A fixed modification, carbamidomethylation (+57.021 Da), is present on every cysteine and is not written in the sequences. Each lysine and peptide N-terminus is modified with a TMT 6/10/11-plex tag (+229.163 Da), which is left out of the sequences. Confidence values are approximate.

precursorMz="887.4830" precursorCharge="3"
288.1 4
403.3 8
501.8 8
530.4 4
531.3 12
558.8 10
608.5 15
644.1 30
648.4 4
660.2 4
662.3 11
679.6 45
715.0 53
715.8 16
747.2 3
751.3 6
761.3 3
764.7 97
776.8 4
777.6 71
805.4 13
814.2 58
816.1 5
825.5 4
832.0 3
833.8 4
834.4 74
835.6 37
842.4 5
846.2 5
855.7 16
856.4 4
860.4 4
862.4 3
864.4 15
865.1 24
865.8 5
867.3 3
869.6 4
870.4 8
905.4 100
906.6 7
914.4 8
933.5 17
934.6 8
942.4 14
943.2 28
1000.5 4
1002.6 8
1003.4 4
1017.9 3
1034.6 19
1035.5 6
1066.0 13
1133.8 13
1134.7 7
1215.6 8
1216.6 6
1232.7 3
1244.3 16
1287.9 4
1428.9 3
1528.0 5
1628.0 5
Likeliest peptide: M(ox)TLGLGAIGGVAAAVVTVGDMQDIR
Estimated confidence: 0.99
Modifications: oxidation on M1
Monoisotopic mass: 2659.4240 Da
Share of listed intensity explained: 77%
Cleavages seen: 14 of 24
Protein match: DOMON domain-containing protein (PAPYR_83, A0ABQ8UWN4)
Protein positions: 76-100
Measured neutral mass: 2659.427 Da
Peak labels:
ion	m/z
y2	288.1
y3	403.3
b8^2	501.8
y4	531.3
b11^2	608.5
b4	648.4
y5	662.3
b13^2	679.6
b14^2	715.0
b15^2	764.7
y6	777.6
b16-H2O^2	805.4
b16^2	814.2
y7	834.4
y7 M+1	835.6
b17-H2O^2	855.7
b17^2	864.4
b18-H2O^2	905.4
b18^2	914.4
y8	933.5
y8 M+1	934.6
b19^2 or y20-NH3^2	942.4
b8	1002.6
y9	1034.6
y9 M+1	1035.5
b21^2	1066.0
y10	1133.8
y10 M+1	1134.7
b11 or y11-NH3	1215.6
y11	1232.7
b14	1428.9
b15	1528.0

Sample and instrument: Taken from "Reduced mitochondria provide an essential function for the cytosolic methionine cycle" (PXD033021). The biological material was derived from Paratrimastix pyriformis. Experimental condition: material: cells; tmt channels: differential centrifugation subcellular fractions (LOPIT). Proteins were subjected to digestion with trypsin. Spectra were acquired by CID fragmentation; the instrument was Orbitrap Fusion. Fragment m/z values are accurate only to about 0.5.